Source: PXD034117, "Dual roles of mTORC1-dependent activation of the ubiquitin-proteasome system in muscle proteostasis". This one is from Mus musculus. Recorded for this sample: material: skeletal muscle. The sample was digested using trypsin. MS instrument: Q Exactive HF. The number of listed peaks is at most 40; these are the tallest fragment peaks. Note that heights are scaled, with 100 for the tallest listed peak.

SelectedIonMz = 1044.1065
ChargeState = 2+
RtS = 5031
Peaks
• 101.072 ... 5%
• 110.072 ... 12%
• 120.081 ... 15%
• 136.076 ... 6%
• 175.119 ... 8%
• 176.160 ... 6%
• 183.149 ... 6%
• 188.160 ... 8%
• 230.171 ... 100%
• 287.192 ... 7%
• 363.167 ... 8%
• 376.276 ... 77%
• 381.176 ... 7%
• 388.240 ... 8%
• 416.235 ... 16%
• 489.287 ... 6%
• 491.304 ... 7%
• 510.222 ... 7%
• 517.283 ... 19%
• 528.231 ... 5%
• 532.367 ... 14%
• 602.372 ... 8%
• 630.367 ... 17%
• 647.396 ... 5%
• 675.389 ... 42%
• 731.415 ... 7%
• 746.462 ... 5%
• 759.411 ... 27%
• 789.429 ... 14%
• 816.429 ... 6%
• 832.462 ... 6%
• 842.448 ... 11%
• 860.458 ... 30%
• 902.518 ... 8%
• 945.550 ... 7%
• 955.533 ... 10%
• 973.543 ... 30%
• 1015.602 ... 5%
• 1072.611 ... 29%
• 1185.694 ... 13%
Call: (+229.16)-GETLETLVLLNPSDK(+229.16)
Chance of being right: 99%
PTMs: a TMT 6/10/11-plex tag on the N-terminus and a TMT 6/10/11-plex tag on K15 | Intensity explained: 80% | From protein: Microtubule-associated protein 1S (Map1s, Q8C052) | Precursor neutral mass: 2086.198 Da | Residues the ladder does not order: P12-S13
Fragment assignments: 376.276 y1 +K(+229.16) | 491.304 y2 +D | 675.389 y4 +PS | 789.429 y5 +N | 902.518 y6 +L | 1015.602 y7 +L | 287.192 b1 +(+229.16)-G | 416.235 b2 +E | 517.283 b3 +T | 630.367 b4 +L | 759.411 b5 +E | 860.458 b6 +T | 973.543 b7 +L | 1072.611 b8 +V | 1185.694 b9 +L | 842.448 b6-H2O | 955.533 b7-H2O | 388.240 a2 | 489.287 a3 | 602.372 a4 | 731.415 a5 | 832.462 a6 | 945.550 a7 | 230.171 tag ion